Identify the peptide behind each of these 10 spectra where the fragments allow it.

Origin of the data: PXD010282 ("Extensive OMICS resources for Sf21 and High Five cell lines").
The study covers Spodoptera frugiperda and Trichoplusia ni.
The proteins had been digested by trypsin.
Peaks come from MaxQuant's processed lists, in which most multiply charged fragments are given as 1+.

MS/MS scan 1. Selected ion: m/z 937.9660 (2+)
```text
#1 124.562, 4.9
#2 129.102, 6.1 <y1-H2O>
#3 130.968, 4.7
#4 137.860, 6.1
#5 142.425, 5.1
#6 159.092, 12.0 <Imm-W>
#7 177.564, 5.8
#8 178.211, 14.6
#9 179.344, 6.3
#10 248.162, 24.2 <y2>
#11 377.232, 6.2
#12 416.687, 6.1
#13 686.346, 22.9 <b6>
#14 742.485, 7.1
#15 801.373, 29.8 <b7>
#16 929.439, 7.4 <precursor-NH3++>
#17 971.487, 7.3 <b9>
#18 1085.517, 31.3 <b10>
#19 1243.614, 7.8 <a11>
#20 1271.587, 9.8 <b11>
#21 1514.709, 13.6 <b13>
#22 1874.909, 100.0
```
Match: RVDSIDDIGNWENITK
P(correct): 90%
Next best: none found

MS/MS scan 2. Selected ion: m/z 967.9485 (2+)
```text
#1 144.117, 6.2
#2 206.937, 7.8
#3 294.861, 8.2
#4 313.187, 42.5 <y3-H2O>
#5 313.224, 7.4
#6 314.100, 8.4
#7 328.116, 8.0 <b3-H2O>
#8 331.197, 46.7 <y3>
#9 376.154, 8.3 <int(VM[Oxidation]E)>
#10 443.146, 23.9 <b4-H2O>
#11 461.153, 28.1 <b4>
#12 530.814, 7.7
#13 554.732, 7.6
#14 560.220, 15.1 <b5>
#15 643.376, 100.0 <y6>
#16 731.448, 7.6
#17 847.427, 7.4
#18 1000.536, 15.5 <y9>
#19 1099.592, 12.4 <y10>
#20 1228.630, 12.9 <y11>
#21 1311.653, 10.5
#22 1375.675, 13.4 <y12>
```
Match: [Acetyl]-SDTDVM[Oxidation]EVDEIPSKPSK
P(correct): 90%
Next best: none found

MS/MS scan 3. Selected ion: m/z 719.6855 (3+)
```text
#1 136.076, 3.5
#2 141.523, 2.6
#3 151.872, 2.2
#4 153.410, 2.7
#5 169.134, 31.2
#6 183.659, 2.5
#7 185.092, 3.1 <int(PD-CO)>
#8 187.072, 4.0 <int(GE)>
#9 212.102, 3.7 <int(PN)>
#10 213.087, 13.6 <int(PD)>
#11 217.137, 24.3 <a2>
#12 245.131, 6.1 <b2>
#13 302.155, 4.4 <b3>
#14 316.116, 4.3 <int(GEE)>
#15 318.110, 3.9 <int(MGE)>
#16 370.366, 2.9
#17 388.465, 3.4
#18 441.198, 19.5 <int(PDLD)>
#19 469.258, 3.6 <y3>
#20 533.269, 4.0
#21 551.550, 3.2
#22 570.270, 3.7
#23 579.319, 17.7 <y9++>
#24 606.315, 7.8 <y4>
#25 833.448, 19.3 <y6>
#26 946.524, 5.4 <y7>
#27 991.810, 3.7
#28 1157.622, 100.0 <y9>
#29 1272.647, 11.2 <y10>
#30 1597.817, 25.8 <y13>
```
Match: LMGEEPDLDPNINLHFFR
P(correct): 99%
Next best: none found

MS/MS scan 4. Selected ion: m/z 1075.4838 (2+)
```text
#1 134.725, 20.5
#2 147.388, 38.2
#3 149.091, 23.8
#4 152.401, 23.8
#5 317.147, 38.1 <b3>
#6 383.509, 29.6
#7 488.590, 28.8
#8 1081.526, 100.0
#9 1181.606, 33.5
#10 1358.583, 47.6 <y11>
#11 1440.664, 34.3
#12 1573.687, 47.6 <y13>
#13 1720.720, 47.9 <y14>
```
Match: TSQIFSQTDEDIQTDMYK
P(correct): 60%
Next best: something else (40%)

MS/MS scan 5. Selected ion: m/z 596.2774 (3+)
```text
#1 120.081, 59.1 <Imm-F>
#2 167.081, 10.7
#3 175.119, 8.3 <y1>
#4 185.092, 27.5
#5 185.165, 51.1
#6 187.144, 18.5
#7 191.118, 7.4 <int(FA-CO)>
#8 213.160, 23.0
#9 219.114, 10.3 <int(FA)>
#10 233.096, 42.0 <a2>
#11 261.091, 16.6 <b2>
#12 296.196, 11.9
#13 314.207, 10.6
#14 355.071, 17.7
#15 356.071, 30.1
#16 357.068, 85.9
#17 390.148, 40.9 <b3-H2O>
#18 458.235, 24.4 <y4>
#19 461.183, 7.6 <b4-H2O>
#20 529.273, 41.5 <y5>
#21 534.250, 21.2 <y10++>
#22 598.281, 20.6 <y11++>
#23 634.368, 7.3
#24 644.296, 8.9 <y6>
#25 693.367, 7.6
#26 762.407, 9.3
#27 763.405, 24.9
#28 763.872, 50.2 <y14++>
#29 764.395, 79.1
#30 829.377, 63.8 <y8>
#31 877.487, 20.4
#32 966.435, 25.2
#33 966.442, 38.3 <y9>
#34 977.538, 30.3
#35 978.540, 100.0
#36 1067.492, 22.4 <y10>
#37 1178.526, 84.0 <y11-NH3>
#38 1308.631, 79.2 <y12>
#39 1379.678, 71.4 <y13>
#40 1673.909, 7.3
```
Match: EMFALQTHGQDAPGER
P(correct): 99%
Next best: none found

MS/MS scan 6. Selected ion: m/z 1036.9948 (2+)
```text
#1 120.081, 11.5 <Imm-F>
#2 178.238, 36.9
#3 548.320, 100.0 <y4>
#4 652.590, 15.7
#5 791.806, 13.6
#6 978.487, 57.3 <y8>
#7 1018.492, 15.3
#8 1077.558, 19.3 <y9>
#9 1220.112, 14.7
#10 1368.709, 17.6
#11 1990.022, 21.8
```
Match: FLDDDVQYVSVEDPYIR
P(correct): 60%
Next best: something else (40%)

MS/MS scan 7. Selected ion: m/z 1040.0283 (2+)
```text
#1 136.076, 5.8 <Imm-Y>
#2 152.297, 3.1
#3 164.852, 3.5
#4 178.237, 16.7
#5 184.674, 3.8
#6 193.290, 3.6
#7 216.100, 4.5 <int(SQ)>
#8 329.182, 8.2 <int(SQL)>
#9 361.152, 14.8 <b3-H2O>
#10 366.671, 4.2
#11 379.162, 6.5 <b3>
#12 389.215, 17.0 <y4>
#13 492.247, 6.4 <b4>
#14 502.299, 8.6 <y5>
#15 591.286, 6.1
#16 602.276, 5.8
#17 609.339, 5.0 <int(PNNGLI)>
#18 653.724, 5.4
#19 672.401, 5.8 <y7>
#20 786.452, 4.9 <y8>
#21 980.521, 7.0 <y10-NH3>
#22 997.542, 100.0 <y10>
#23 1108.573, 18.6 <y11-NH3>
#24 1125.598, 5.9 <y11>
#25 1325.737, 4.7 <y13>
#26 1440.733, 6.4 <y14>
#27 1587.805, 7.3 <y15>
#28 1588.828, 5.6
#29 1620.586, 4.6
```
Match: YSQLFDSLQPNNGLIAGNK
P(correct): 99%
Next best: none found

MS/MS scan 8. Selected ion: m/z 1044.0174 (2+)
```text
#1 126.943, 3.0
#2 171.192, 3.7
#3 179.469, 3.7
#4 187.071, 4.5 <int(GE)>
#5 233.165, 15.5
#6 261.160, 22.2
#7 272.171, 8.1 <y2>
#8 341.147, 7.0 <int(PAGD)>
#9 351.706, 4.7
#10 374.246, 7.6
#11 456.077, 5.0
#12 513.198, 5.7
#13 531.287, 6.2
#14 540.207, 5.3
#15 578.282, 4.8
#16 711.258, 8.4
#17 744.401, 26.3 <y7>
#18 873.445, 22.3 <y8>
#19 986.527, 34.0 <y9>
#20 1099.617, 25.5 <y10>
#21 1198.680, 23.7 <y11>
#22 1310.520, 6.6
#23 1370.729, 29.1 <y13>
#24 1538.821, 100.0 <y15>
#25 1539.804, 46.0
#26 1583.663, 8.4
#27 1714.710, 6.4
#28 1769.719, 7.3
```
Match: SSGESTPAGDVLLESGNTLPR
P(correct): 90%
Next best: none found

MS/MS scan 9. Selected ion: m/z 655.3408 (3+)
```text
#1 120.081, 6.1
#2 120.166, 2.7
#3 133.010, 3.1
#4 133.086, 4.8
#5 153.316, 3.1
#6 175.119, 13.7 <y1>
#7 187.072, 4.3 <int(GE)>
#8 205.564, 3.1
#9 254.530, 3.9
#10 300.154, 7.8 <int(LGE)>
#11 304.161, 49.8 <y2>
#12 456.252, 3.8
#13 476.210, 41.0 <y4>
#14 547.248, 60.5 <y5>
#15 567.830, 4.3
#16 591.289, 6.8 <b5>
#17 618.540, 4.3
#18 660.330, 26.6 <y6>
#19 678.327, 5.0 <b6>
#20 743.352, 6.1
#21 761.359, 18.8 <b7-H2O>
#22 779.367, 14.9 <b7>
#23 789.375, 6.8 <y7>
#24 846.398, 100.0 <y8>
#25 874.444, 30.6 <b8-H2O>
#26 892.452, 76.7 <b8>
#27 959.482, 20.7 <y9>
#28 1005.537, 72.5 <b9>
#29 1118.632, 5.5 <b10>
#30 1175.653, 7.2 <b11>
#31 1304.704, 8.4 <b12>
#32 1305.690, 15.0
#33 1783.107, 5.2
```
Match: [Gln->pyro-Glu]-QLTHQSTLLLGELAGDER
P(correct): 99%
Next best: none found

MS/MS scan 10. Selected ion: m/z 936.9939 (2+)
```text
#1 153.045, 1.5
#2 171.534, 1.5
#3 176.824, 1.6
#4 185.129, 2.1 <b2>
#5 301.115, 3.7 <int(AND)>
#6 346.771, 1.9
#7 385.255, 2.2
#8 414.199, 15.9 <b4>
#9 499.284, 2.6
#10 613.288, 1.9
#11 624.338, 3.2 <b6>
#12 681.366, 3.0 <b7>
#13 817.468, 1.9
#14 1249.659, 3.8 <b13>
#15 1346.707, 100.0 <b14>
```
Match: IANDIPGPTEAIGPPSPAR
P(correct): 90%
Next best: none found